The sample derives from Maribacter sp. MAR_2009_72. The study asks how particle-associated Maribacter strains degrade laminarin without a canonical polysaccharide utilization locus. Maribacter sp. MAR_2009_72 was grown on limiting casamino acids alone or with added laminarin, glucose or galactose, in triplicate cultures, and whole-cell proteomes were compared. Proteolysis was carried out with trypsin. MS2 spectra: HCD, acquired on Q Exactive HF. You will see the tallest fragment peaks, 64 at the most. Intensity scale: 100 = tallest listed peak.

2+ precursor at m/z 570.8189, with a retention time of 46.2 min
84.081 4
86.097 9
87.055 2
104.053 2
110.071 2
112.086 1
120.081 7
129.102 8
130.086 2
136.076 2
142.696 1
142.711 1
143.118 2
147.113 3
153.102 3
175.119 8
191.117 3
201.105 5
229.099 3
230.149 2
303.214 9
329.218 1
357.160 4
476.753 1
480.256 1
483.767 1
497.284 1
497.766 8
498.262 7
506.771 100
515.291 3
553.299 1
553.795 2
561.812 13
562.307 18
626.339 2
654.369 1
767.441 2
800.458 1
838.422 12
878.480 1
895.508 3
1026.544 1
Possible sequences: {"PMQIRPDRK": "99%"}
Modified residues: none
Elemental formula: C48H85N17O13S
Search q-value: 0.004
Peptide ends: one end was not made by the enzyme
Stretches of unproven order: P1-M2, I4-R5, P6-D7
What each peak is: [(562.307, "prec-NH3^2"), (561.812, "prec-H2O^2"), (838.422, "b(7)"), (86.097, "L/I immonium"), (303.214, "y(2)"), (497.766, "b(8)^2"), (129.102, "y(1)-H2O"), (498.262, "y(4)-NH3"), (201.105, "a(2)"), (357.160, "b(3)"), (84.081, "K-NH3 immonium"), (229.099, "b(2)"), (895.508, "y(7)-NH3"), (515.291, "y(4)"), (147.113, "y(1)"), (767.441, "y(6)-NH3"), (626.339, "b(5)"), (104.053, "M immonium"), (130.086, "y(1)-NH3"), (497.284, "y(4)-H2O"), (1026.544, "y(8)-NH3"), (112.086, "R-NH3 immonium"), (654.369, "y(5)-NH3")]